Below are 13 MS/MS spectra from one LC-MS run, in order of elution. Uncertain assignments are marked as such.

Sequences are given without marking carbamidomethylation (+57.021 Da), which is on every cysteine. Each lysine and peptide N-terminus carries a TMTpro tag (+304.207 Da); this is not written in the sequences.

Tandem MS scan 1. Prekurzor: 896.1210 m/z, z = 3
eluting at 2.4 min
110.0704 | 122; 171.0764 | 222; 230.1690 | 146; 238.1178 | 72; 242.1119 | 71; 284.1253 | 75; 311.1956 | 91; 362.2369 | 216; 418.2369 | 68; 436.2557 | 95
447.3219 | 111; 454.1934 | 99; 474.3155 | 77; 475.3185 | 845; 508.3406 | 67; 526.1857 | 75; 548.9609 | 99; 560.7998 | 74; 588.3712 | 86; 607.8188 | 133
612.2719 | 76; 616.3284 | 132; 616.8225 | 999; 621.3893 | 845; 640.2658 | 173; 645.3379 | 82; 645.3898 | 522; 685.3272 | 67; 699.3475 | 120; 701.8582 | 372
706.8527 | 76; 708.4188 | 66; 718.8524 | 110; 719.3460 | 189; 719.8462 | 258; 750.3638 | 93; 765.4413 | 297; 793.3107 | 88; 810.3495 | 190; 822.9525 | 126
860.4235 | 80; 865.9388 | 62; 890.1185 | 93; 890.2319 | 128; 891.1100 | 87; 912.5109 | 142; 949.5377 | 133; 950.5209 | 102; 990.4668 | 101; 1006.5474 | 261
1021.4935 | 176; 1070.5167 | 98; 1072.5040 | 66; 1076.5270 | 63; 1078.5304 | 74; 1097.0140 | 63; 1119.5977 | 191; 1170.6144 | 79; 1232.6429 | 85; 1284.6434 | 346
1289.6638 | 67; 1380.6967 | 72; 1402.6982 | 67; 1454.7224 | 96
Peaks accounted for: 616.8225 = y10 2+; 475.3185 = b2; 621.3893 = y3; 645.3898 = b4; 701.8582 = y12 2+; 1284.6434 = b11; 765.4413 = y5; 1006.5474 = y8; 171.0764 = int. P[Oxidation]G; 362.2369 = b1; 1119.5977 = y9; 1021.4935 = y19 2+; 912.5109 = b7; 607.8188 = y10-H2O 2+; 949.5377 = y7; 447.3219 = a2; 454.1934 = int. P[Oxidation]GP[Oxidation]P[Oxidation]G; 1454.7224 = b13; 750.3638 = y13-NH3 2+; 890.1185 = precursor-H2O 3+; 311.1956 = y3 2+; 588.3712 = b3; 1232.6429 = y10; 645.3379 = y11 2+; 1170.6144 = b10; 284.1253 = int. P[Oxidation]GP[Oxidation]; 242.1119 = int. GPS; 508.3406 = y2; 1289.6638 = y11; 1402.6982 = y12; 708.4188 = y4
Best candidate: GLP[Oxidation]GPP[Oxidation]GSNGNP[Oxidation]GP[Oxidation]P[Oxidation]GPSGSP[Oxidation]GK
Assignment confidence: likely
Neutral mass: 2685.341 Da

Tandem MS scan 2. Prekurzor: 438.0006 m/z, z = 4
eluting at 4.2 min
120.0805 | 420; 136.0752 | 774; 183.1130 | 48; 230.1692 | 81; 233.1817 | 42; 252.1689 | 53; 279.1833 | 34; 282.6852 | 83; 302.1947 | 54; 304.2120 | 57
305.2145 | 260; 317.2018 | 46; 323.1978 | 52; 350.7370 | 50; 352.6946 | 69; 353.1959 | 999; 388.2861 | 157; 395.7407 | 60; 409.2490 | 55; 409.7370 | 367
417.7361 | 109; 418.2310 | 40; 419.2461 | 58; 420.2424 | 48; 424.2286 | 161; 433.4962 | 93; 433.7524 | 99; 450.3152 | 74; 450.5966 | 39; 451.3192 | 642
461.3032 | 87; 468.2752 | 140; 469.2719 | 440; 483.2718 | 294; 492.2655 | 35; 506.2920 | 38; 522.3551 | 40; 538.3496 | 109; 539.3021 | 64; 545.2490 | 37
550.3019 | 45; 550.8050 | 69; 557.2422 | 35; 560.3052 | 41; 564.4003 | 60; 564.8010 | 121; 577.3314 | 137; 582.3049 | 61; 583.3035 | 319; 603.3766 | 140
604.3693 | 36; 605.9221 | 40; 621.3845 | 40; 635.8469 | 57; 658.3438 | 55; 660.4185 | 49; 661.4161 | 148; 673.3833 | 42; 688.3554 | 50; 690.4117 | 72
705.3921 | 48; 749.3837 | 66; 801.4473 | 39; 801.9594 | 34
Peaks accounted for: 353.1959 = b3 2+; 136.0752 = imm(Y); 451.3192 = y1; 120.0805 = imm(F); 409.7370 = b4 2+; 483.2718 = b5 2+; 305.2145 = tag ion; 603.3766 = y3-H2O; 564.8010 = b6 2+; 538.3496 = y2; 433.4962 = precursor-H2O 4+; 302.1947 = y3-H2O 2+; 688.3554 = b3-NH3; 705.3921 = b3; 621.3845 = y3; 801.4473 = b4-NH3; 604.3693 = y3-NH3
Best candidate: REDIFYT[Dehydrated]SK
Assignment confidence: very likely
Explained intensity: 55% | Neutral mass: 1747.973 Da

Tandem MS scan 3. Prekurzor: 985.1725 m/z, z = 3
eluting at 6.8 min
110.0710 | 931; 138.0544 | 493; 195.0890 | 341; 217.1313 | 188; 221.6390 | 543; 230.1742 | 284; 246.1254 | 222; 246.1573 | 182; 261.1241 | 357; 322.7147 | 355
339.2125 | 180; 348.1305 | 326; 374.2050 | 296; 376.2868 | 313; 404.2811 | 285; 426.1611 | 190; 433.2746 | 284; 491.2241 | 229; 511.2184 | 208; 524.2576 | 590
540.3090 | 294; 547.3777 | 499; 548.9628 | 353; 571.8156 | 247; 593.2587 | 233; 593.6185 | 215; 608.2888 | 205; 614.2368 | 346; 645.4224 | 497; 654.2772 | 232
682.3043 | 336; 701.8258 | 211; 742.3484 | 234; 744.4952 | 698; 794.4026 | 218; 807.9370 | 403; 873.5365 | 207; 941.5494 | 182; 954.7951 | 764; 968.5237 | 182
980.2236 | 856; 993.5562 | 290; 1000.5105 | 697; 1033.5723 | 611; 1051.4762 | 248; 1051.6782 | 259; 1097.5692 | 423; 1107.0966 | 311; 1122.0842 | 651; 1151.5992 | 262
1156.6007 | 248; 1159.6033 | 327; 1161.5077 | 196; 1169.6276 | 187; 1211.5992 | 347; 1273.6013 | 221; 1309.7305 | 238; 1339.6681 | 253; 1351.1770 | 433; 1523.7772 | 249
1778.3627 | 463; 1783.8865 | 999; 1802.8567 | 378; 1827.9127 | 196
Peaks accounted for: 1783.8865 = y15; 110.0710 = imm(H); 744.4952 = b4; 1033.5723 = b6; 645.4224 = b3; 1097.5692 = y9; 807.9370 = b11 2+; 1211.5992 = y10; 376.2868 = a1; 404.2811 = b1; 1339.6681 = y11; 1523.7772 = y13; 742.3484 = y6; 654.2772 = y5-NH3; 873.5365 = b5; 246.1573 = y2; 968.5237 = y8
Best candidate: VLQVECHPYLAQNELIAHCQAR
Assignment confidence: near certain
Explained intensity: 31% | Source protein: Aldo-keto reductase family 1 member A1 (AKR1A1, P14550) | Neutral mass: 2952.496 Da

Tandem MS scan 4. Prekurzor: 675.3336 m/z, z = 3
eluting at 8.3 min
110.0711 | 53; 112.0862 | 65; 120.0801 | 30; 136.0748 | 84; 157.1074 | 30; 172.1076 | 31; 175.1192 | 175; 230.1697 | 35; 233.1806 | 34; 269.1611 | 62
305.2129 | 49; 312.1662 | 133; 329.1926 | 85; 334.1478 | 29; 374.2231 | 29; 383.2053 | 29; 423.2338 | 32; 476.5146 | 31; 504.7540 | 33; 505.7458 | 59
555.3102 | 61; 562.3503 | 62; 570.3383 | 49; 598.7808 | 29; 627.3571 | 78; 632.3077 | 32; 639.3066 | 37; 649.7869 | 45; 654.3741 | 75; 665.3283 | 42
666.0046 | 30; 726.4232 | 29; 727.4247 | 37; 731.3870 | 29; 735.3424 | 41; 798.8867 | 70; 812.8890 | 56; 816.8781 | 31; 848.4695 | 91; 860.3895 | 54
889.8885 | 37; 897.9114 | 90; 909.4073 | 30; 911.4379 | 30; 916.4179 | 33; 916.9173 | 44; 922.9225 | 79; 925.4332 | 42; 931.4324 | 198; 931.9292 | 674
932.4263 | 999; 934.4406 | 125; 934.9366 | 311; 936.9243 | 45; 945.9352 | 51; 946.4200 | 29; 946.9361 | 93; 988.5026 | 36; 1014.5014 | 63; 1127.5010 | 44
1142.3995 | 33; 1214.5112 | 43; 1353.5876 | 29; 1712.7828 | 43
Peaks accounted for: 175.1192 = y1; 312.1662 = y3-NH3; 329.1926 = y3; 136.0748 = imm(Y); 627.3571 = y7; 654.3741 = b3; 112.0862 = imm(R-NH3); 555.3102 = b2; 570.3383 = y6; 305.2129 = tag ion; 735.3424 = y15 2+; 988.5026 = y10; 816.8781 = y16 2+; 157.1074 = y1-H2O; 1353.5876 = y14-NH3; 383.2053 = y4-NH3; 598.7808 = y12 2+; 726.4232 = y8
Best candidate: SYVSSGEMMVGGLAPGR plus a sodium ion in place of a proton (+21.982 Da), site not determined
Assignment confidence: very likely
Source protein: Glial fibrillary acidic protein (GFAP, P14136) | Neutral mass: 2022.979 Da

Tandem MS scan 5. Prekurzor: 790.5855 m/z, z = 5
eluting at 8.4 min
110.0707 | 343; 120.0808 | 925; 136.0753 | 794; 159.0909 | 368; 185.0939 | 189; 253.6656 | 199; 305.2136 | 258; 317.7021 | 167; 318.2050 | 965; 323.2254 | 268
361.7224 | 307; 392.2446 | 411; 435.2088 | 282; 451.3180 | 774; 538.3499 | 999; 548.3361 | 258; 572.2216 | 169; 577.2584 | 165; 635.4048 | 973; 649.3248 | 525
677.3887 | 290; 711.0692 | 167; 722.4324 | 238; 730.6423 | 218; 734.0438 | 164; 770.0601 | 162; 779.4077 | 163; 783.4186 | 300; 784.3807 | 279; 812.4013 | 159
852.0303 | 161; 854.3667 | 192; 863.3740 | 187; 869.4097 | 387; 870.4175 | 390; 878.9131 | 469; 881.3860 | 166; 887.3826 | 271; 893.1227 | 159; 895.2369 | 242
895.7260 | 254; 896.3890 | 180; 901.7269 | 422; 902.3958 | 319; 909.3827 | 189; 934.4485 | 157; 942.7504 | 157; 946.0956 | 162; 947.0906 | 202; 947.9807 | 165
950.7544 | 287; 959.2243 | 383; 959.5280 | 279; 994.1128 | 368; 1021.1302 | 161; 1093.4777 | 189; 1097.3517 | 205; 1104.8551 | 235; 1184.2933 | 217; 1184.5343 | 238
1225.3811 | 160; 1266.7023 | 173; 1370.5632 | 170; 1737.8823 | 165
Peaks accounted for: 538.3499 = y2; 635.4048 = y3; 318.2050 = y3 2+; 120.0808 = imm(F); 136.0753 = imm(Y); 451.3180 = y1; 649.3248 = b3; 901.7269 = b20 3+; 392.2446 = b1; 870.4175 = b5 13C; 869.4097 = b5; 159.0909 = imm(W); 110.0707 = imm(H); 361.7224 = y4 2+; 305.2136 = tag ion; 722.4324 = y4; 1104.8551 = b25 3+; 1093.4777 = b15 2+; 812.4013 = b4
Best candidate: SPCYGYQWVSEEHEEAHHTAYLVFSPSK via the M+2 peak
Assignment confidence: very likely
Explained intensity: 49% | Source protein: Alpha-2-macroglobulin (A2M, P01023) | Neutral mass: 3947.891 Da (M+2 peak)

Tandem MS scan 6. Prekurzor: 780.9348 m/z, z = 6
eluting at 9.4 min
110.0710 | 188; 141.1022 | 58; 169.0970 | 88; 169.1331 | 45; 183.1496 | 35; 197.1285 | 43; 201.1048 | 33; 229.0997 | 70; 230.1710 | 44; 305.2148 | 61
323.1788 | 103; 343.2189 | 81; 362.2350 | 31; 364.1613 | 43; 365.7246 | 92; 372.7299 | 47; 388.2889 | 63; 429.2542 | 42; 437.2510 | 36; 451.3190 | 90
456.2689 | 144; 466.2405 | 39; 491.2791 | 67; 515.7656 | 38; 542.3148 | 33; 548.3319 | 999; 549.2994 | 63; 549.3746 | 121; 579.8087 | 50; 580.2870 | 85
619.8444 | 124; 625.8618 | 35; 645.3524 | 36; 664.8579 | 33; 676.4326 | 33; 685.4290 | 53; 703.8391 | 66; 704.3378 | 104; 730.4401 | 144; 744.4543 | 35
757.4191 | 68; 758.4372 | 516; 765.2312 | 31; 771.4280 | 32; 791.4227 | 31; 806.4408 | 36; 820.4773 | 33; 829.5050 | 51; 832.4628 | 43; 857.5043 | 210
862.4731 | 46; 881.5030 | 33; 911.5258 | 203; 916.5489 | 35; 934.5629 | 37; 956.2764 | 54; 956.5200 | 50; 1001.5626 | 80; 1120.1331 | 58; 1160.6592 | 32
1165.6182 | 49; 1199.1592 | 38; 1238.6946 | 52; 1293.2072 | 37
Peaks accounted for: 758.4372 = b5; 857.5043 = b6; 911.5258 = y5; 110.0710 = imm(H); 456.2689 = y5 2+; 730.4401 = a5; 619.8444 = y8 2+; 451.3190 = y1; 343.2189 = y3 2+; 1001.5626 = int. PIKDQD; 491.2791 = b2; 305.2148 = tag ion; 1120.1331 = y14 2+; 685.4290 = y3; 1238.6946 = y8; 829.5050 = a6; 364.1613 = int. PEH; 1199.1592 = y16 2+; 645.3524 = b4; 744.4543 = int. PVKD; 362.2350 = b1; 791.4227 = int. KDQD
Best candidate: GEGPIVPAPVKDEGPMVSAPIKDQDPMVPEHPK via the M+2 peak
Assignment confidence: very likely
Explained intensity: 43% | Source protein: Microtubule-associated protein 6 (MAP6, Q96JE9) | Neutral mass: 4679.565 Da (M+2 peak)

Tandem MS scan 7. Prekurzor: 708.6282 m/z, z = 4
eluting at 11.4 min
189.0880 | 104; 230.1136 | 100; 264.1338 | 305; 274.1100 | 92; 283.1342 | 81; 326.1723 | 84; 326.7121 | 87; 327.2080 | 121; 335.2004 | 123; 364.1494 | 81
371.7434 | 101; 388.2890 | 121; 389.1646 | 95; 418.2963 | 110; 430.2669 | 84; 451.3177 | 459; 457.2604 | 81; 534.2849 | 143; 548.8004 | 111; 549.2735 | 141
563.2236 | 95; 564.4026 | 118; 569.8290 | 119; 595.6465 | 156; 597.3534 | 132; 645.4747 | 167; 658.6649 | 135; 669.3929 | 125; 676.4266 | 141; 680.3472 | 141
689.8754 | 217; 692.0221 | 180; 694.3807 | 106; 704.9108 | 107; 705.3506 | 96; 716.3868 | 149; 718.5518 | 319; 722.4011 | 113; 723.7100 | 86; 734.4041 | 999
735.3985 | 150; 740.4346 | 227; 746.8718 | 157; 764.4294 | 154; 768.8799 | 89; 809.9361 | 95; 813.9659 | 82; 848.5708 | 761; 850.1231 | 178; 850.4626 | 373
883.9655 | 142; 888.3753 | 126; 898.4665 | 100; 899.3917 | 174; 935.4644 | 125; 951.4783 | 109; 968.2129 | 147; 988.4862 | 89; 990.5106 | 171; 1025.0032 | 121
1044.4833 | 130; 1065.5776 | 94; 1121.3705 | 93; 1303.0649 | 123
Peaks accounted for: 734.4041 = b4; 451.3177 = y1; 740.4346 = y4; 716.3868 = b4-H2O; 534.2849 = b2; 669.3929 = y3; 335.2004 = y3 2+
Best candidate: NDLSPTTVMSEGARN[Deamidated]IVAAM[Oxidation]K via the M+1 peak
Assignment confidence: toss-up
Neutral mass: 2830.484 Da (M+1 peak)

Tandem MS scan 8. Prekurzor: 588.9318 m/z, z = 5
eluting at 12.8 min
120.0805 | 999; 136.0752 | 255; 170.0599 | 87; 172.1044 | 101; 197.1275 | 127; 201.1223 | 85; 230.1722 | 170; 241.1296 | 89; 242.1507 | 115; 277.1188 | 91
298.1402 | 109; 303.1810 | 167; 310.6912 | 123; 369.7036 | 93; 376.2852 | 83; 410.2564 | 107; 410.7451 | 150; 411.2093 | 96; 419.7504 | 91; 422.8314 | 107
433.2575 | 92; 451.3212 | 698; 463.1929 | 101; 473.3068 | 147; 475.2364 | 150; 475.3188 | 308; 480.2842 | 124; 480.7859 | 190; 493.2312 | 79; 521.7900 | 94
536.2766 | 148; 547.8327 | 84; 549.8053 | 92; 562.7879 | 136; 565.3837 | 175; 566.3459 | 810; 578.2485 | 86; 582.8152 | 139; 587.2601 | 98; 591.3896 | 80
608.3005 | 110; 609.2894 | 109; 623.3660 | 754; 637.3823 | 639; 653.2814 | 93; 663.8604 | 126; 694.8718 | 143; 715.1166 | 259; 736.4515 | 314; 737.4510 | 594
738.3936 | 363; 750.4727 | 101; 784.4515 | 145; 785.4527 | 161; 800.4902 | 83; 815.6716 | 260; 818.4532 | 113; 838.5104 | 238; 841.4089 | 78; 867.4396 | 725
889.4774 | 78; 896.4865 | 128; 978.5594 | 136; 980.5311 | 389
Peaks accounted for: 566.3459 = y2; 623.3660 = y3; 451.3212 = y1; 737.4510 = b4; 736.4515 = y4; 475.3188 = b2; 136.0752 = imm(Y); 480.7859 = y6-H2O 2+; 303.1810 = y3-H2O 2+; 242.1507 = int. IAG; 298.1402 = int. PAE
Best candidate: GIYVTRVSEGGPAEIAGLQ[Deamidated]IGDK via the M+1 peak
Assignment confidence: likely
Neutral mass: 2939.623 Da (M+1 peak)

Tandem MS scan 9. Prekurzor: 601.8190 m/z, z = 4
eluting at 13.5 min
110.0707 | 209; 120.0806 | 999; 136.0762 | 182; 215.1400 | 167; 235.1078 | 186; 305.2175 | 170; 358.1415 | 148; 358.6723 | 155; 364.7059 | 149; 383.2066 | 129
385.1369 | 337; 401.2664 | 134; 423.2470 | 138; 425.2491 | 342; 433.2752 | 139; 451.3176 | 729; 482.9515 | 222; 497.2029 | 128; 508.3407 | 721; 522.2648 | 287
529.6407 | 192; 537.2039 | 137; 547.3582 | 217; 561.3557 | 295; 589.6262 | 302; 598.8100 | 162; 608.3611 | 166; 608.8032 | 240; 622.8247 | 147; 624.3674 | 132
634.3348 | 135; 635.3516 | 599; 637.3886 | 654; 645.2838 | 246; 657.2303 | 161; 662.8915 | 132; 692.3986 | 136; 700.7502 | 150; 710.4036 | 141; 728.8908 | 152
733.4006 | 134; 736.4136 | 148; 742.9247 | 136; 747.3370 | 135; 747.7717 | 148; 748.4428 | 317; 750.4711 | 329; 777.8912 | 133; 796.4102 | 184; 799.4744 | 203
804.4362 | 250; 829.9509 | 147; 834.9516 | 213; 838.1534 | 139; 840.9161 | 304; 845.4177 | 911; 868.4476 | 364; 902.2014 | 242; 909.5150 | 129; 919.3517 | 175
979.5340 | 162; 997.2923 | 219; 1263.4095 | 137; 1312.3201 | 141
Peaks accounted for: 120.0806 = imm(F); 451.3176 = y1; 508.3407 = y2; 637.3886 = y3; 635.3516 = b3; 385.1369 = int. PGDD; 750.4711 = y4; 748.4428 = b4; 522.2648 = b2; 645.2838 = int. PGDDFL; 634.3348 = y8-H2O 2+; 777.8912 = y11 2+
Best candidate: CGILTPGDDFLCLEGK via the M+1 peak
Assignment confidence: near certain
Explained intensity: 35% | Source protein: Plasma membrane calcium-transporting ATPase 4 (ATP2B4, P23634) | Neutral mass: 2403.247 Da (M+1 peak)

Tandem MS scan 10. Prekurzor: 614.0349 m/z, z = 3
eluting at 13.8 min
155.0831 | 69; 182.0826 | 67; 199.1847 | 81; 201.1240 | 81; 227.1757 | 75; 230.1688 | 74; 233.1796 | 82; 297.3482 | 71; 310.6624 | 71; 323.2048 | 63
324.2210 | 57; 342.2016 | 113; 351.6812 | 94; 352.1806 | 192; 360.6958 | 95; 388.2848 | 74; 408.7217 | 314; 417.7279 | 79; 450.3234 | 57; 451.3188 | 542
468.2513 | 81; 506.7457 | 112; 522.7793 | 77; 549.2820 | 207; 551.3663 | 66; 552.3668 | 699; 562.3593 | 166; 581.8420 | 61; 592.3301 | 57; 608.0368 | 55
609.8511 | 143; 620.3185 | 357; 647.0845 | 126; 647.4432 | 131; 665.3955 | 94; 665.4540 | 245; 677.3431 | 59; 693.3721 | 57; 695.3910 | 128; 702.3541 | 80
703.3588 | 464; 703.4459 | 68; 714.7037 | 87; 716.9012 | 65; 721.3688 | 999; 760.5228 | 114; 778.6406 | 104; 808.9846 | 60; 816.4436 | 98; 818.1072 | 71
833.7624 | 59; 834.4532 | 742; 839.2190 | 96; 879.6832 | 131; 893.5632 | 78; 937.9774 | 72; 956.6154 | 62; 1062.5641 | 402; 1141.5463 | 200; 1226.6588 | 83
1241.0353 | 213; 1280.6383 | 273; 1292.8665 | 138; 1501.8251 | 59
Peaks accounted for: 721.3688 = b4; 834.4532 = b5; 552.3668 = y2; 451.3188 = y1; 703.3588 = b4-H2O; 1062.5641 = b7; 620.3185 = b3; 665.4540 = y3; 549.2820 = b2; 647.4432 = y3-H2O; 760.5228 = y4-H2O; 342.2016 = int. IID; 816.4436 = b5-H2O; 893.5632 = y5; 227.1757 = int. II; 551.3663 = y7-H2O 2+; 324.2210 = y3-H2O 2+; 592.3301 = a3; 693.3721 = a4; 608.0368 = precursor-H2O 3+
Best candidate: DEATIIDILTK
Assignment confidence: near certain
Explained intensity: 55% | Source protein: Annexin A1 (ANXA1, P04083) | Neutral mass: 1839.083 Da

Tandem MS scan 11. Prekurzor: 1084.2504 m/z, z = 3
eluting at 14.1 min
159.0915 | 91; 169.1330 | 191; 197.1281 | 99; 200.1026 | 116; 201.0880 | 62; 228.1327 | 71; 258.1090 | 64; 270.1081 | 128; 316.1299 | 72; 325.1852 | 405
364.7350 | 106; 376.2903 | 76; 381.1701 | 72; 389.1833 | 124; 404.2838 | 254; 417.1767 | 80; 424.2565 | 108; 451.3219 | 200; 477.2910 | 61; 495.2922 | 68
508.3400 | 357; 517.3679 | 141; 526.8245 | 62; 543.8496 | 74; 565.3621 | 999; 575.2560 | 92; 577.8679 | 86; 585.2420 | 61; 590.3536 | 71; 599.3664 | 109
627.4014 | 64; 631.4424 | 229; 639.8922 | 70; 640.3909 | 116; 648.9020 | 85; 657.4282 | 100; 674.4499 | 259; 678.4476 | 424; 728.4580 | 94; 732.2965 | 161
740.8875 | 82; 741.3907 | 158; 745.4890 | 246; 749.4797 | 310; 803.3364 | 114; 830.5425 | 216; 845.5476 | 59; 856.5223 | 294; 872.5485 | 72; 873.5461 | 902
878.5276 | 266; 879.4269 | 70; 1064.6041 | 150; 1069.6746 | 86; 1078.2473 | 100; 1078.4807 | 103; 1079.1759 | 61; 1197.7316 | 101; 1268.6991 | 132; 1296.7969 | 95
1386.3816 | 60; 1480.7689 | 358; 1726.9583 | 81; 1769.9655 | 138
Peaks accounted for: 565.3621 = y3; 873.5461 = b5; 678.4476 = y4; 325.1852 = int. PVQ; 1480.7689 = y11; 508.3400 = y2; 749.4797 = y5; 856.5223 = b5-NH3; 878.5276 = y6; 404.2838 = b1; 451.3219 = y1; 169.1330 = int. PV-CO; 732.2965 = int. PDGFWE; 741.3907 = y11 2+ 13C; 1064.6041 = y7; 517.3679 = b2; 1769.9655 = b14; 1268.6991 = y9; 270.1081 = int. PDG; 640.3909 = b9-NH3 2+; 599.3664 = b8 2+; 424.2565 = int. PVQV; 1197.7316 = b8; 1078.2473 = precursor-NH3 3+; 197.1281 = int. PV; 1296.7969 = b9; 159.0915 = imm(W); 1069.6746 = b7; 648.9020 = b9 2+; 740.8875 = y11 2+; 417.1767 = int. PDGF; 376.2903 = a1; 316.1299 = int. WE; 590.3536 = b8-H2O 2+; 228.1327 = int. VQ; 639.8922 = b9-H2O 2+; 495.2922 = int. PVQVA; 258.1090 = int. AEG; 526.8245 = b7-NH3 2+; 201.0880 = int. AQ[Deamidated]; 477.2910 = b6-NH3 2+; 845.5476 = a5
Best candidate: VLRAQ[Deamidated]PVQVAEGSEPDGFWEALGGK via the M+1 peak
Assignment confidence: very likely
Explained intensity: 76% | Source protein: Gelsolin (GSN, P06396) | Neutral mass: 3249.729 Da (M+1 peak)

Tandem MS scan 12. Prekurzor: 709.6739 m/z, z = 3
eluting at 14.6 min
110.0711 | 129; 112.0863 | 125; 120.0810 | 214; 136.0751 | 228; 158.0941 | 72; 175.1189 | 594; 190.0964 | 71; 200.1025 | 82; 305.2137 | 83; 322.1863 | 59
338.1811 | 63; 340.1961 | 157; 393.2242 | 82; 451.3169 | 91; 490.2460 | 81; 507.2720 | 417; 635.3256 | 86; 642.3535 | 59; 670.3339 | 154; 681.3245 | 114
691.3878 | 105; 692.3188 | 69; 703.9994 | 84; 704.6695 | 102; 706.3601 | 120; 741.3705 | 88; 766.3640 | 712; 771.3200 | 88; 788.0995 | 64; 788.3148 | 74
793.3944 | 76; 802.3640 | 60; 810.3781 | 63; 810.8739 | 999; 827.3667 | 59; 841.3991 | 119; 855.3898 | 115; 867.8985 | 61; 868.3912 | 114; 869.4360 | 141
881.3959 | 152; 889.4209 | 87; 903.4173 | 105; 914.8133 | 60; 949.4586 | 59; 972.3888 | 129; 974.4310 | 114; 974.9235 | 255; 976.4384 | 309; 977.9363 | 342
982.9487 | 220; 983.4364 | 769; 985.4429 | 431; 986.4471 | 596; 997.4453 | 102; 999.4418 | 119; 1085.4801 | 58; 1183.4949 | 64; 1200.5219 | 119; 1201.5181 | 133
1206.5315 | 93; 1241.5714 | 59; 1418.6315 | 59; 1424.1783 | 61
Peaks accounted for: 810.8739 = y13 2+; 766.3640 = y6; 175.1189 = y1; 507.2720 = b2; 136.0751 = imm(Y); 120.0810 = imm(F); 670.3339 = b3; 881.3959 = y7; 869.4360 = b5; 112.0863 = imm(R-NH3); 868.3912 = y14 2+; 741.3705 = b4; 635.3256 = y5; 703.9994 = precursor-NH3 3+; 305.2137 = tag ion; 200.1025 = int. AQ; 393.2242 = y3; 490.2460 = y4-NH3; 158.0941 = y1-NH3; 802.3640 = y13-NH3 2+; 322.1863 = y2
Best candidate: SDYAQLLEDMQNAFR with a sodium ion in place of a proton (+21.982 Da); the site is not settled
Assignment confidence: very likely
Source protein: V-type proton ATPase catalytic subunit A (ATP6V1A, P38606) | Neutral mass: 2126.000 Da

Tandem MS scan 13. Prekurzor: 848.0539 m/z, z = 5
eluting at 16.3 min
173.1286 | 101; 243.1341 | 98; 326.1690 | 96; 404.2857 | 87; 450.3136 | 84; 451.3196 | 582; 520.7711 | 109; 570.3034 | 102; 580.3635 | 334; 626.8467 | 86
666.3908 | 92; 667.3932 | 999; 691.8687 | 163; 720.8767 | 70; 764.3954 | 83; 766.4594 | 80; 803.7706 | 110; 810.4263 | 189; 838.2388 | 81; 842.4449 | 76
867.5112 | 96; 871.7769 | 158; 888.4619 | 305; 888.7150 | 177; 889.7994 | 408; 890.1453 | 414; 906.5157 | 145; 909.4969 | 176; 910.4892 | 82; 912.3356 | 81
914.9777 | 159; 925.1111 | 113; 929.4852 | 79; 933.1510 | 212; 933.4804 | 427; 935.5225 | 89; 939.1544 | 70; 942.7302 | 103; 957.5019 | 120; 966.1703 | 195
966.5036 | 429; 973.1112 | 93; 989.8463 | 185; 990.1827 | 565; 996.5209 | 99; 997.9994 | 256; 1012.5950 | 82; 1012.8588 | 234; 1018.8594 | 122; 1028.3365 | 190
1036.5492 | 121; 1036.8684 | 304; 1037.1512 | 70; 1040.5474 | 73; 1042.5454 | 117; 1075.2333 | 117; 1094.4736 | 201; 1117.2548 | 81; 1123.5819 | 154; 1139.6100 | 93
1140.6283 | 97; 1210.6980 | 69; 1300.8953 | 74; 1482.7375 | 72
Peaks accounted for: 667.3932 = y3; 451.3196 = y1; 990.1827 = b21 3+ 13C; 966.5036 = b20 3+ 13C; 933.4804 = b19 3+ 13C; 580.3635 = y2; 933.1510 = b19 3+; 966.1703 = b20 3+; 810.4263 = b5; 989.8463 = b21 3+; 909.4969 = b6; 914.9777 = b14-H2O 2+; 1018.8594 = b22 3+; 1042.5454 = b23 3+; 867.5112 = y5; 1139.6100 = b8; 666.3908 = b3; 404.2857 = b1; 766.4594 = y4; 842.4449 = y17 3+; 1040.5474 = b7
Best candidate: VFDSGVMVIELQSHKEEEMVASALETVSEK via the M+2 peak
Assignment confidence: very likely
Explained intensity: 48% | Source protein: Vacuolar protein-sorting-associated protein 36 (VPS36, Q86VN1) | Neutral mass: 4235.233 Da (M+2 peak)

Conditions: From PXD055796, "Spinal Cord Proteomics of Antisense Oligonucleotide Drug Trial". Sample origin: Homo sapiens. Conditions of this sample: run type: fraction series; material: spinal cord tissue; extract: high-pH reversed-phase peptide fraction; fraction: 87. The digesting enzyme was trypsin. Instrument = Orbitrap Astral; fragmentation = HCD.